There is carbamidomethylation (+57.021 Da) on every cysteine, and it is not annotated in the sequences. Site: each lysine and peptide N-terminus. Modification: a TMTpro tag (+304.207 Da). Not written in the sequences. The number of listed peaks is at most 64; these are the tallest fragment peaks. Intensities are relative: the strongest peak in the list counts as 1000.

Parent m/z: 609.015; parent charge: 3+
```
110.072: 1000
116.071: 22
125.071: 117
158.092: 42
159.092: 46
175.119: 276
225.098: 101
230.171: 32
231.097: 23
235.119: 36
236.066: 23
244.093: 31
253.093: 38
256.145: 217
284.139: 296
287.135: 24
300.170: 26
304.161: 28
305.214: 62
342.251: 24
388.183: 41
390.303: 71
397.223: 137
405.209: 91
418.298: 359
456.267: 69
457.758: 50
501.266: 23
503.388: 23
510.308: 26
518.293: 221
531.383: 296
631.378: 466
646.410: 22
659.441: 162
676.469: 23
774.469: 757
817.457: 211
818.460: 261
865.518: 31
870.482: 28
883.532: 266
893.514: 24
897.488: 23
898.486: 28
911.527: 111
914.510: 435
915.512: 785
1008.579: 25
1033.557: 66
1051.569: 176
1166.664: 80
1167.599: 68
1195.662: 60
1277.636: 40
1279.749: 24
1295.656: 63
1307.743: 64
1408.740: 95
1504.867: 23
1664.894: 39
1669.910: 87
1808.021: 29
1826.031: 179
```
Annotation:
y1+ +R 175.119
y2+ +E 304.161
y3+ +T 405.209
y4+ +L 518.293
y5+ +L 631.378
y6+ +W 817.457
y7+ +P 914.510
y7++ 457.758
y8+ +H 1051.569
b1+ +L 418.298
b2+ +I 531.383
b3+ +Q 659.441
b4+ +D 774.469
b5+ +H 911.527
b5++ 456.267
b6+ +P 1008.579
b8+ +WL 1307.743
y1-NH3+ 158.092
y2-NH3+ 287.135
y3-NH3+ 388.183
y4-NH3+ 501.266
y7-NH3+ 897.488
y8-H2O+ 1033.557
y10-NH3+ 1277.636
b5-H2O+ 893.514
a1+ 390.303
a2+ 503.388
a5+ 883.532
a8+ 1279.749
int. DH-CO 225.098
int. TE 231.097
int. HP 235.119
int. QD 244.093
int. DH 253.093
int. PW-CO 256.145
int. PW 284.139
int. WL 300.170
int. PWL 397.223
int. PWLL 510.308
immonium H 110.072
immonium W 159.092
whole tag 305.214
Ranked matches:
#1 LIQDHPWLLTER - 0.99
PTMs: only the fixed ones | Matched intensity: 75% | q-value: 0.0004 | Protein match: ATP-citrate synthase (ACLY, A0A9F2N4B9) | Location: 43-54 | Protein's organism: Python bivittatus | Neutral mass: 1824.023 Da | Order not fixed by the main ion series: none

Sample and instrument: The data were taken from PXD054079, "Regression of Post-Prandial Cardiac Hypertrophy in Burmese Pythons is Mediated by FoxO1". The analysed material came from Python bivittatus. Recorded for this sample: material: heart ventricle tissue; mixed: pooled feeding timepoints (TMT multiplex). Protein digestion was performed with trypsin. The measurements were made on Q Exactive HF-X. Fragment m/z values are singly charged equivalents where a charge could be assigned, and as recorded otherwise.